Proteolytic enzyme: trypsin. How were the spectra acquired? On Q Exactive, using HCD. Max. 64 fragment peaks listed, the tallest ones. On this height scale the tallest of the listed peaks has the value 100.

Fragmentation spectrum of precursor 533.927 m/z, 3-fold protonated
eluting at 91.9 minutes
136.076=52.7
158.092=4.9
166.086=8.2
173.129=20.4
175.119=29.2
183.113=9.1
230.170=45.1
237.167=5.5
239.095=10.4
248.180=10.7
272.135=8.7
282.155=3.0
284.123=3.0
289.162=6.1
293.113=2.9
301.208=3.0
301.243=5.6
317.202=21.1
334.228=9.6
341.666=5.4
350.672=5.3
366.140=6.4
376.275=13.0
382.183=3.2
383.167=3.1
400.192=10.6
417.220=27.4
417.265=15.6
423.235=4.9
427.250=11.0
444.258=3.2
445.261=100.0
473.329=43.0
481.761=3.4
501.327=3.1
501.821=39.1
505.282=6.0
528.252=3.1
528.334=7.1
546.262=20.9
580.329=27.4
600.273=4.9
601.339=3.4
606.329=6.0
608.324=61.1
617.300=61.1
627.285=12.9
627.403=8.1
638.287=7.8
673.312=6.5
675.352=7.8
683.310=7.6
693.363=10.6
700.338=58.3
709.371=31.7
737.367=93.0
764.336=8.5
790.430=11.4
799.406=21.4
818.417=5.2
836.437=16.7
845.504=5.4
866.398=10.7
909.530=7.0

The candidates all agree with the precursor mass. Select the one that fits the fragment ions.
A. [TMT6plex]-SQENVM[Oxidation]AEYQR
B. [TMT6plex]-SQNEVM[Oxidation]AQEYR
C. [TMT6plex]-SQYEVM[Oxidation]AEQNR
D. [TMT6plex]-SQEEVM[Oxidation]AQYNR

Choice C ([TMT6plex]-SQYEVM[Oxidation]AEQNR). Matching b and y ions: 3 for A, 3 for B, 11 for C and 4 for D.

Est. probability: 99%
Fragment annotation: 445.261 -> b2, 737.367 -> b4, 617.300 -> y5, 608.324 -> b3, 700.338 -> y6-CH4SO, 136.076 -> immonium Y, 230.170 -> tag ion, 709.371 -> a4, 175.119 -> y1, 417.220 -> y3, 580.329 -> a3, 799.406 -> y7-CH4SO, 317.202 -> b1, 546.262 -> y4, 836.437 -> b5, 417.265 -> a2, 427.250 -> b2-H2O, 400.192 -> y3-NH3, 272.135 -> y2-NH3, 764.336 -> y6, 289.162 -> y2, 818.417 -> b5-H2O, 600.273 -> y5-NH3, 158.092 -> y1-NH3, 528.252 -> parent-NH3 3+, 293.113 -> int. YE